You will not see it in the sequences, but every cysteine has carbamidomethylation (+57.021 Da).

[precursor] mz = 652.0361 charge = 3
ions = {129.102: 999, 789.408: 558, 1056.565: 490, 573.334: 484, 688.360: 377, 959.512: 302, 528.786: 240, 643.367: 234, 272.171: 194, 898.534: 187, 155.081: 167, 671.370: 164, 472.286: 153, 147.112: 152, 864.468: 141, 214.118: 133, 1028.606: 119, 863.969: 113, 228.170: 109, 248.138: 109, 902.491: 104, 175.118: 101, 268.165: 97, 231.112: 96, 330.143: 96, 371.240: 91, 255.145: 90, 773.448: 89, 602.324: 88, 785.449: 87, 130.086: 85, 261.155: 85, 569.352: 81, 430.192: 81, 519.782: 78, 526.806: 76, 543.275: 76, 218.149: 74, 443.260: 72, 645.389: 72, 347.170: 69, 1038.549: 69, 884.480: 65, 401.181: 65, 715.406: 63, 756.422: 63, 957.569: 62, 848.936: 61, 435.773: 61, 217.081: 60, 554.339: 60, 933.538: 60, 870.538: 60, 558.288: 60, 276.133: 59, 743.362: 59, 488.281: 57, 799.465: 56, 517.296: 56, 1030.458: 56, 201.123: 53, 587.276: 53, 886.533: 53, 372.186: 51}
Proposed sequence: VKKGEKDIPGLTDTTVPR
Conf.: near certain, 98%
Also possible: none
Mods: none | Matched intensity: 55% | Bonds covered: 12 of 17 | From protein: Small ribosomal subunit protein eS6 (RPS6, P62753) | Residues whose order the peaks leave open: V1-K2, K3-D7
Peak annotations: [(155.081, "int PG"), (175.118, "y1"), (201.123, "int TV"), (217.081, "int TD"), (228.170, "b2"), (255.145, "y2-NH3"), (268.165, "int IPG"), (272.171, "y2"), (371.240, "y3"), (430.192, "int GEKD"), (443.260, "int KKGE"), (472.286, "y4"), (519.782, "y10-H2O^2"), (526.806, "b10^2"), (528.786, "y10^2"), (573.334, "y5"), (688.360, "y6"), (785.449, "b7"), (789.408, "y7"), (863.969, "y16^2"), (864.468, "y16^2 iso1"), (870.538, "a8"), (884.480, "y8-H2O"), (898.534, "b8"), (902.491, "y8"), (959.512, "y9"), (1038.549, "y10-H2O"), (1056.565, "y10")]

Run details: organism=Homo sapiens. Recorded for this sample: clinical group: histologically normal; time: fetal; material: testis; extract: basic reversed-phase peptide fractionation; method: basic reversed-phase fractionation, LTQ Orbitrap Elite; fraction: 21. Fragment ions were generated by HCD.